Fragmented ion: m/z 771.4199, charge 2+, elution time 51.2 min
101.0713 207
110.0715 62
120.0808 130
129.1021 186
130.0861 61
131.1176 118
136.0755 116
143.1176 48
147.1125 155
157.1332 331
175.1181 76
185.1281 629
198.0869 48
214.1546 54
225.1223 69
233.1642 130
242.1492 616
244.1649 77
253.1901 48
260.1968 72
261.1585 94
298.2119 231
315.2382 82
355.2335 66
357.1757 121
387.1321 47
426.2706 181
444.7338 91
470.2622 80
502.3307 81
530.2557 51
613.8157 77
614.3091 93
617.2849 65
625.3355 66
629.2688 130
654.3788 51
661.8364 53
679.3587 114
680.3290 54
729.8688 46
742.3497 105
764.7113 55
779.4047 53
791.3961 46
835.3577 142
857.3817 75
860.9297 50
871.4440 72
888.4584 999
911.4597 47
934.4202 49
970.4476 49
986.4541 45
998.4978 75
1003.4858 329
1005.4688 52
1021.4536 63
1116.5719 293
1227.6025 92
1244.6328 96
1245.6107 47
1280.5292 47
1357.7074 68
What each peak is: 888.4584 -> y7; 185.1281 -> b2; 242.1492 -> int. LQ; 157.1332 -> a2; 1003.4858 -> y8; 1116.5719 -> y9; 298.2119 -> b3; 101.0713 -> Imm-Q; 129.1021 -> y1-H2O; 426.2706 -> b4; 147.1125 -> y1; 629.2688 -> int. PC(cam)ENK; 357.1757 -> int. QLD; 679.3587 -> y11²⁺; 742.3497 -> int. PC(cam)ENKI; 1244.6328 -> y10; 614.3091 -> y10-NH3²⁺; 1227.6025 -> y10-NH3; 444.7338 -> y7²⁺; 502.3307 -> y4; 470.2622 -> int. LQLD; 613.8157 -> y10-H2O²⁺; 260.1968 -> y2; 1357.7074 -> y11; 355.2335 -> int. LLQ; 130.0861 -> y1-NH3; 214.1546 -> int. LQ-CO; 654.3788 -> b6; 911.4597 -> b8; 387.1321 -> int. PC(cam)E; 986.4541 -> y8-NH3
Peptide candidates: {"ALLQLDPC(cam)ENKIK": "confident, 99%"}
Calculated mass: 1540.8283 Da; Precursor mass error: -2.0 ppm; Bonds covered: 9 of 12; Species: Homo sapiens; Neutral mass: 1540.825 Da; Residues whose order the peaks leave open: A1-L2, P7-C8, N10-K11

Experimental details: Sample: Homo sapiens. The sample: material: ejaculated spermatozoa. Protease: trypsin. Precursor fragmentation: HCD.